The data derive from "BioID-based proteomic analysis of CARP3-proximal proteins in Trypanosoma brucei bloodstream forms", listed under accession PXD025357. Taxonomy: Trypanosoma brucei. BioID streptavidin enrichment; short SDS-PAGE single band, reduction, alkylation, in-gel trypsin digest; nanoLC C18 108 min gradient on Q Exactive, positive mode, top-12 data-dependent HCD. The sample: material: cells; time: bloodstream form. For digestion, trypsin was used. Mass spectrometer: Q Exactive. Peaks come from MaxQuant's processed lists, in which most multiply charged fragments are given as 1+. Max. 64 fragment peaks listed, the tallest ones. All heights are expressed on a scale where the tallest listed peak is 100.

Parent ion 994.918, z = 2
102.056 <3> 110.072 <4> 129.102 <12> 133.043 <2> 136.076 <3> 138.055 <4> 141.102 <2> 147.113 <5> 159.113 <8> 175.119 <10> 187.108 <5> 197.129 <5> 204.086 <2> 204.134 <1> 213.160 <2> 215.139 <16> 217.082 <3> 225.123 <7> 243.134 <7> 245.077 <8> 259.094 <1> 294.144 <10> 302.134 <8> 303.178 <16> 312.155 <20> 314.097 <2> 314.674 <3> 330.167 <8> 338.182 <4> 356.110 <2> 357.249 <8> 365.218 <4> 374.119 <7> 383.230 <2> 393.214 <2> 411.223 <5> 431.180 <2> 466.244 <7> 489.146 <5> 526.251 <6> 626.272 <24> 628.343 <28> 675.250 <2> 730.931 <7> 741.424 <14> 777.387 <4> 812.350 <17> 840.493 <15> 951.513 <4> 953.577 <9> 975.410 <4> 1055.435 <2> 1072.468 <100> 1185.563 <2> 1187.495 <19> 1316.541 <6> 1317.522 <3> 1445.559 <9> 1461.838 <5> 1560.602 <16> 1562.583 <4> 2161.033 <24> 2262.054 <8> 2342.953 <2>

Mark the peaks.
175.119  y1+ +R
338.182  y2+ +Y
466.244  y3+ +Q
626.272  y4+ +C(cam)
812.350  y5+ +W
975.410  y6+ +Y
1072.468  y7+ +P
1187.495  y8+ +D
1316.541  y9+ +E
1560.602  y11+ +DE
243.134  b2+ +EL
330.167  b3+ +S
1055.435  y7-NH3+
225.123  b2-H2O+
312.155  b3-H2O+
411.223  b4-H2O+
526.251  b5-H2O+
102.056  a1+
215.139  a2+
159.113  int SV-CO
187.108  int SV
217.082  int DE-CO
245.077  int DE
259.094  int EE
302.134  int SVD
356.110  int DEE-H2O
374.119  int DEE
431.180  int SVDE
489.146  int DEED
133.043  imm C(cam)
136.076  imm Y

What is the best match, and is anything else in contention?
ELSVDEEDPYWC(cam)QYR
Confidence in the match: very high, 99%
Close rivals: none close

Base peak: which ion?
The peak at m/z 1072.468 belongs to y7+, i.e. the last 7 residues (PYWCQYR), charge 1+.

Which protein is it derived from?
Syntaxin binding protein 1, putative (Tb09.160.0780, Q38FW1), residues 293 to 307.